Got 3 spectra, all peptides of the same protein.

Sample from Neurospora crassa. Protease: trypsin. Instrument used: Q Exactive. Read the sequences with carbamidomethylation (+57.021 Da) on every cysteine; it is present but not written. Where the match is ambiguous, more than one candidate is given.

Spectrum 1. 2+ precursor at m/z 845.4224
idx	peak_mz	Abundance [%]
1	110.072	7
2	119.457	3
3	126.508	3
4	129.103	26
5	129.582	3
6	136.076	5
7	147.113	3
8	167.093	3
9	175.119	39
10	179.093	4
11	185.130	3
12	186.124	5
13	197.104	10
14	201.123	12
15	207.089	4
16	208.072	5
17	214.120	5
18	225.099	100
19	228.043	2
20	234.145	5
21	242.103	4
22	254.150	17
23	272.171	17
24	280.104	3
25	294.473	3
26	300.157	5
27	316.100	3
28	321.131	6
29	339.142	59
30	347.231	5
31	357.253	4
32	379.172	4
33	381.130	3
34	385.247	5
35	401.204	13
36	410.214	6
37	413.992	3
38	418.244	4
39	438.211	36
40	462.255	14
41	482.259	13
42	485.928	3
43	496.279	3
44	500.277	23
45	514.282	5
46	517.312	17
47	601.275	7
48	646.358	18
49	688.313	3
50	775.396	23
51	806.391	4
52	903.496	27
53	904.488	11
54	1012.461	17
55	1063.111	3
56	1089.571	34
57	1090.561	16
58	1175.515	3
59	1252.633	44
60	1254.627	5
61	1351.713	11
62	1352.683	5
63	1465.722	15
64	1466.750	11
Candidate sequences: {"SHNVYWKEEVAATR": 0.99}
Labelled peaks: 175.119 y1, 418.244 y4, 517.312 y5, 646.358 y6, 775.396 y7, 903.496 y8, 1089.571 y9, 1252.633 y10, 1351.713 y11, 225.099 b2, 339.142 b3, 438.211 b4, 601.275 b5, 500.277 y5-NH3, 207.089 b2-H2O, 321.131 b3-H2O, 197.104 a2, 410.214 a4, 186.124 internal-NV-CO, 214.120 internal-NV, 300.157 internal-EVA, 110.072 imm. H, 136.076 imm. Y

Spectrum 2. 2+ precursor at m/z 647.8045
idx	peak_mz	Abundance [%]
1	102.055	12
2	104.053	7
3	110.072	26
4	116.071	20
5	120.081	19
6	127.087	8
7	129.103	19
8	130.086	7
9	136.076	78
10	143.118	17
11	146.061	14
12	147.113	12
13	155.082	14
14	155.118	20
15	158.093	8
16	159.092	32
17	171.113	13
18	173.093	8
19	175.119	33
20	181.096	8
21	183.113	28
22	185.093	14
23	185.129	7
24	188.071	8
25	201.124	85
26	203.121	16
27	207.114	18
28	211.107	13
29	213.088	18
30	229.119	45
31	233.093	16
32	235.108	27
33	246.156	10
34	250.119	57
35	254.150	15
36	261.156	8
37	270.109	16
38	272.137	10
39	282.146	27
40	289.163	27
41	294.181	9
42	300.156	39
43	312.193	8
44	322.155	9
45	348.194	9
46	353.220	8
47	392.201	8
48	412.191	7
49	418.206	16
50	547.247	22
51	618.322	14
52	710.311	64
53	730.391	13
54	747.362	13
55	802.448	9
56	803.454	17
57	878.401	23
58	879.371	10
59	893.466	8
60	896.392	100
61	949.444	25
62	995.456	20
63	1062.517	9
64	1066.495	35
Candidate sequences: {"EVAVWYEENR": 0.99}
Labelled peaks: 175.119 y1, 289.163 y2, 418.206 y3, 547.247 y4, 710.311 y5, 896.392 y6, 995.456 y7, 1066.495 y8, 229.119 b2, 300.156 b3, 158.093 y1-NH3, 272.137 y2-NH3, 879.371 y6-NH3, 211.107 b2-H2O, 282.146 b3-H2O, 102.055 a1, 201.124 a2, 143.118 internal-VA-CO, 171.113 internal-VA, 136.076 imm. Y, 159.092 imm. W

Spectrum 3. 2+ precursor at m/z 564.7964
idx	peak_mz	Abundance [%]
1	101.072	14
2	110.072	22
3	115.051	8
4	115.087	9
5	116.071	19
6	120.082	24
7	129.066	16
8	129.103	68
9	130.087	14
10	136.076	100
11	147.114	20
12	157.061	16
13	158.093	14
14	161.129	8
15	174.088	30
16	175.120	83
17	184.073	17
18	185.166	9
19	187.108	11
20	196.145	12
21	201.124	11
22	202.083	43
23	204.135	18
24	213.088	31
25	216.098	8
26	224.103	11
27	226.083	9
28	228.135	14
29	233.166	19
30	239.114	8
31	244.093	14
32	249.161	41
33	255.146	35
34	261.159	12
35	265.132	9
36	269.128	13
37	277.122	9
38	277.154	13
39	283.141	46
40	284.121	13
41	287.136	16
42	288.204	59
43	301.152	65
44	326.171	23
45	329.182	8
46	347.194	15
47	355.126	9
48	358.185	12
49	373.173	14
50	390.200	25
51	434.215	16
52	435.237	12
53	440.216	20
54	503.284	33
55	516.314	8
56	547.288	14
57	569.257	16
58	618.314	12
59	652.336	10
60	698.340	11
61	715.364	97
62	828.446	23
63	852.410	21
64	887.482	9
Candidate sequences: {"NSVIPDLNEK": 0.99}
Labelled peaks: 147.114 y1, 390.200 y3, 503.284 y4, 618.314 y5, 715.364 y6, 358.185 y6²⁺, 828.446 y7, 202.083 b2, 301.152 b3, 129.103 y1-H2O, 130.087 y1-NH3, 373.173 y3-NH3, 698.340 y6-NH3, 184.073 b2-H2O, 283.141 b3-H2O, 174.088 a2, 326.171 internal-IPD, 440.216 internal-PDLN, 569.257 internal-PDLNE

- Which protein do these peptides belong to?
  Acetyl-CoA carboxylase (NCU08535, Q7SBL5).